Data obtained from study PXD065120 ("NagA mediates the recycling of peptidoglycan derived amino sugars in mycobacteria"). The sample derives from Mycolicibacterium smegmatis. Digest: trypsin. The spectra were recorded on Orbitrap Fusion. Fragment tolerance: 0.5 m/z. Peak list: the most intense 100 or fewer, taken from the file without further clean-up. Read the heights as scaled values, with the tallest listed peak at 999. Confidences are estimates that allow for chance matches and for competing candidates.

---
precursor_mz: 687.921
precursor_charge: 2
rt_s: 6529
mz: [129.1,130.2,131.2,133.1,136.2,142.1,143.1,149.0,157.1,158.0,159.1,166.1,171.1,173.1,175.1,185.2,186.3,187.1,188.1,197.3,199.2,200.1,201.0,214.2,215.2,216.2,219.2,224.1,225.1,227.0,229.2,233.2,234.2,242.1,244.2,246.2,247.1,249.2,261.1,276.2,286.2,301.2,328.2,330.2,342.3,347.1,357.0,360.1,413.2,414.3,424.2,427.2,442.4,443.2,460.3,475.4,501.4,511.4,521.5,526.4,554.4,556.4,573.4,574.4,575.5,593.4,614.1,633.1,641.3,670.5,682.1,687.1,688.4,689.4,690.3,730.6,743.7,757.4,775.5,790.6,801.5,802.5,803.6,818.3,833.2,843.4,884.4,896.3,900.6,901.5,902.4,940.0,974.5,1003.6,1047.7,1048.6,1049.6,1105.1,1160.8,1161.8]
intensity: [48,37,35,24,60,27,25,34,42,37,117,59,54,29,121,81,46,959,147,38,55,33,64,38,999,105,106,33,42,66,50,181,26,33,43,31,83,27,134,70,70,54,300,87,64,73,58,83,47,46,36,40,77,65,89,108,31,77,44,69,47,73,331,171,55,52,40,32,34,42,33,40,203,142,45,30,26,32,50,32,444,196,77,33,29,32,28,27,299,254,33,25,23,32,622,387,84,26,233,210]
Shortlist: {"TLIFVIDLLATR": "99%"}
Share of listed intensity explained: 54%; Cleavages seen: 9 of 11; Taxon: Mycolicibacterium smegmatis; Measured neutral mass: 1373.827 Da
Matched peaks: 175.1 (y1) | 187.1 (a2) | 215.2 (b2) | 276.2 (y2) | 328.2 (b3) | 330.2 (y3-NH3) | 347.1 (y3) | 460.3 (y4) | 475.4 (b4) | 573.4 (y5) | 574.4 (b5) | 575.5 (b5 isotope) | 801.5 (y7) | 900.6 (y8) | 1047.7 (y9) | 1048.6 (y9 isotope) | 1160.8 (y10) | 1161.8 (y10 isotope)